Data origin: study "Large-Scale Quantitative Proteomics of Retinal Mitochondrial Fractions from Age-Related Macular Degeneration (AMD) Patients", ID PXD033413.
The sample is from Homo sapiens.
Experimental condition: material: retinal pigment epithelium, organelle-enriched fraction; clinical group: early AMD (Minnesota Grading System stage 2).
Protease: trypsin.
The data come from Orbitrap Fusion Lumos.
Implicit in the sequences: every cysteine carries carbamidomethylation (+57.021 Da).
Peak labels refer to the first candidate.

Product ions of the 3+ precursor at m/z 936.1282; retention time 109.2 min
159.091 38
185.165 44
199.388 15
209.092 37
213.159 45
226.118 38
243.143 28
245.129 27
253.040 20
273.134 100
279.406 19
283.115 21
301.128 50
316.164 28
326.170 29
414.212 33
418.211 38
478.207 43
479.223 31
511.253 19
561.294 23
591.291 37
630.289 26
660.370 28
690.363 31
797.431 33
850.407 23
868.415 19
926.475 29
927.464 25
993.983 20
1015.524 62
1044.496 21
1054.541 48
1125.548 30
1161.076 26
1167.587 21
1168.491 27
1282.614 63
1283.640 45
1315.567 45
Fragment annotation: y(5) at 561.294, y(6) +V at 660.370, y(7) +H at 797.431, y(8) +E at 926.475, y(9) +Q at 1054.541, y(15)²⁺ at 850.407, y(18)²⁺ +SEA at 993.983, y(23)²⁺ at 1282.614, b(2) +NK at 243.143, y(2)-NH3 at 245.129, b(2)-NH3 at 226.118, b(16)-NH3²⁺ at 868.415, PFA internal at 316.164, imm(W) at 159.091
Candidate: NKPFAYVSEAASTSWLQEHVADLSR
Confidence: highly likely
Lower-ranked matches: n/a
Monoisotopic mass: 2805.3722 Da
Share of listed intensity explained: 32%
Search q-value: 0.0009
Source protein: Zinc transporter 6 (SLC30A6, Q6NXT4)
Position in protein: 157-181
Species: Homo sapiens
Stretches of unproven order: N1-K2, P3-V7, S8-A10, A11-L16, A21-R25